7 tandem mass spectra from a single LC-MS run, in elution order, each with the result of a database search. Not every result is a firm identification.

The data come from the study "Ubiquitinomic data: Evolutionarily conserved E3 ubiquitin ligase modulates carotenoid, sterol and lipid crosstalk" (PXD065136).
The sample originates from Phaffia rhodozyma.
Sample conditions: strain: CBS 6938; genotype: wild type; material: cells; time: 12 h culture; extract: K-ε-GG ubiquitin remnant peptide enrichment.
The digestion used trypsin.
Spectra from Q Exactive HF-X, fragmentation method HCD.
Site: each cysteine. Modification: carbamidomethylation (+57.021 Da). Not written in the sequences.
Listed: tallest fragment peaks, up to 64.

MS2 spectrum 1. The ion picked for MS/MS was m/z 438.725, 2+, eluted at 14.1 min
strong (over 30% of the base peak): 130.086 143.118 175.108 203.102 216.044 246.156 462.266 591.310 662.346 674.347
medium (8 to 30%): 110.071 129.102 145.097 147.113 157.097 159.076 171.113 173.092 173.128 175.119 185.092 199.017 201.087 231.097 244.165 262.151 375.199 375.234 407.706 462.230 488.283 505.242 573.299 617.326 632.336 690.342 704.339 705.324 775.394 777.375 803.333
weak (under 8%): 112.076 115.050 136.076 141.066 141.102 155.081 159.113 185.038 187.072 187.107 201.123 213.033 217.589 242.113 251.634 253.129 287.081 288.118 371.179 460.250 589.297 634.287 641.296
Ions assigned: 175.108 (a2), 175.119 (y1), 185.092 (b2-H2O), 203.102 (b2), 242.113 (b3-H2O), 246.156 (y2), 288.118 (int(TGE)), 375.199 (y3), 488.283 (y4), 617.326 (y5), 674.347 (y6), 775.394 (y7)
Top hit: TTGELEAR, 0.98
Species: Phaffia rhodozyma | Order taken from the database: none

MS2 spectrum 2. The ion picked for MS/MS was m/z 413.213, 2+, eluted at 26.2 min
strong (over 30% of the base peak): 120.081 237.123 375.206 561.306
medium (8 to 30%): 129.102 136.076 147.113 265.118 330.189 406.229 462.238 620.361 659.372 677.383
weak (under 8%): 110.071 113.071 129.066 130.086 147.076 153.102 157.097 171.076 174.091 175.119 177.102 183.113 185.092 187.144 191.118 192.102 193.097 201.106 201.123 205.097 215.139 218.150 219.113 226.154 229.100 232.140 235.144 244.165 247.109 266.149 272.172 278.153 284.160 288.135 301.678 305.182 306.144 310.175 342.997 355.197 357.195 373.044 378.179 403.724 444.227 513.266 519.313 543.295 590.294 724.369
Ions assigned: none
Top hit: unknown

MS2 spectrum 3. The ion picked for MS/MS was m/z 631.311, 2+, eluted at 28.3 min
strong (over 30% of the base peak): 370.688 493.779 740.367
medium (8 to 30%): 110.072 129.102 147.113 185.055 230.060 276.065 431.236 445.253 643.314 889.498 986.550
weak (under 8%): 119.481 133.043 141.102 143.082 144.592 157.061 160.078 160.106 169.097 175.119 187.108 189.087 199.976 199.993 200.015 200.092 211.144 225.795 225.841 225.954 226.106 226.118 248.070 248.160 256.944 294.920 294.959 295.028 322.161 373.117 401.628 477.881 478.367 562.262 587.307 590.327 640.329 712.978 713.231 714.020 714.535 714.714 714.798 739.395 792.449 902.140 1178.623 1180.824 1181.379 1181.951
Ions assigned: 129.102 (y1-H2O), 133.043 (a1), 147.113 (y1), 248.070 (a2), 248.160 (y2), 276.065 (b2), 373.117 (b3), 445.253 (y9++), 493.779 (y10++), 792.449 (y8), 889.498 (y9), 986.550 (y10)
Top hit: CDPPSTSVAVTK, 0.65

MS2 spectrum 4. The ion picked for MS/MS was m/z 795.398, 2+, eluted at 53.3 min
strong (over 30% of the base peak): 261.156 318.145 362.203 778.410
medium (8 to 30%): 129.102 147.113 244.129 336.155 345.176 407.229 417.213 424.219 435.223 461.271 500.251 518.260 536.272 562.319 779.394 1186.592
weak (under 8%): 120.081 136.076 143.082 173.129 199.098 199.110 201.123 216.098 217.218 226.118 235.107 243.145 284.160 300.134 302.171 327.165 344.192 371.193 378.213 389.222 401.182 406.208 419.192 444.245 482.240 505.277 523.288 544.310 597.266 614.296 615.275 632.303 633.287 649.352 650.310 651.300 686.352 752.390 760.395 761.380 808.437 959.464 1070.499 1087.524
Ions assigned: none
Top hit: unknown

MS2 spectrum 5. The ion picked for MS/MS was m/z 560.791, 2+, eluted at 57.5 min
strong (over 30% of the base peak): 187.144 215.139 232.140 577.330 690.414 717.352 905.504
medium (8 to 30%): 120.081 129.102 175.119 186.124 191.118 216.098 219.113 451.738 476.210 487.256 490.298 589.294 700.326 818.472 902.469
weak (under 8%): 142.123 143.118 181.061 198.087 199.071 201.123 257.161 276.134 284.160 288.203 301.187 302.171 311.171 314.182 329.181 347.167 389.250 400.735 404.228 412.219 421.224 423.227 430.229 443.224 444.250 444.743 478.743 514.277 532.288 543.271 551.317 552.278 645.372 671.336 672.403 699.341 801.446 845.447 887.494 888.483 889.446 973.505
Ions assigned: 120.081 (Imm-F), 175.119 (y1), 186.124 (b2), 232.140 (y2), 552.278 (prec-NH3++), 671.336 (b6), 889.446 (b8)
Top hit: KGENLEAFGR, 0.30
Apparently also in the isolation window: TLSQLSTTLR [z=2] - 215.139 (b2), 288.203 (y2), 302.171 (b3), 389.250 (y3), 430.229 (b4), 490.298 (y4), 577.330 (y5), 690.414 (y6), 818.472 (y7), 905.504 (y8)

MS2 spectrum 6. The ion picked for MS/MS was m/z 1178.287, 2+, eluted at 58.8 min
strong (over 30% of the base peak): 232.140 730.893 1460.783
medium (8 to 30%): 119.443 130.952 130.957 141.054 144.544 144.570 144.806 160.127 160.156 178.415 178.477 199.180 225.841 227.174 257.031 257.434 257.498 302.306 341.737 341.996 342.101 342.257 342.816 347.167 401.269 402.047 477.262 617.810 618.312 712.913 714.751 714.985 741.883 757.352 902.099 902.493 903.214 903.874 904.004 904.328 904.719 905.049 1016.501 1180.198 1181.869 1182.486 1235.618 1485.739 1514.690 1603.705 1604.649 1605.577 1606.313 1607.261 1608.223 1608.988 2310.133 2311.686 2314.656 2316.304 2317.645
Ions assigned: none
Top hit: none found

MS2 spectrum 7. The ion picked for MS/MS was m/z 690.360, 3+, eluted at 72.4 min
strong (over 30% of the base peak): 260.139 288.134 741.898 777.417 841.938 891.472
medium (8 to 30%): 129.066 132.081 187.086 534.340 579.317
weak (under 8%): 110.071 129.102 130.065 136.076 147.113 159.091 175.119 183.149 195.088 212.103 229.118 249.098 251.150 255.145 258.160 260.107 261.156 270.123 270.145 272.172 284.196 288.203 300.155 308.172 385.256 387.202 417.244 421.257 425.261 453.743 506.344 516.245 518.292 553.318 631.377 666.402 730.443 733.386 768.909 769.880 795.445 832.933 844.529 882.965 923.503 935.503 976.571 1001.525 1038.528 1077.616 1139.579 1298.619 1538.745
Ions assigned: 159.091 (Imm-W), 175.119 (y1), 229.118 (int(VE)), 255.145 (y2-NH3), 260.139 (a2), 270.123 (b2-H2O), 272.172 (y2), 288.134 (b2), 300.155 (int(VEA)), 385.256 (y3), 387.202 (b3), 516.245 (b4), 579.317 (y10++), 733.386 (y13-NH3++), 741.898 (y13++), 768.909 (y14-NH3++), 769.880 (b14-NH3++), 777.417 (y14++), 832.933 (y15-H2O++), 841.938 (y15++), 882.965 (y16-NH3++), 891.472 (y16++), 1001.525 (y9), 1538.745 (b14-NH3)
Top hit: TWVEAPLDRPSTTTEIPR, 0.99
Species: Phaffia rhodozyma | Order taken from the database: T1-W2, P6-D8, P10-E15
Apparently also in the isolation window: GGTSTMLVLTGVNK [z=2] - 147.113 (y1), 261.156 (y2), 417.244 (y4), 518.292 (y5), 631.377 (y6), 730.443 (y7)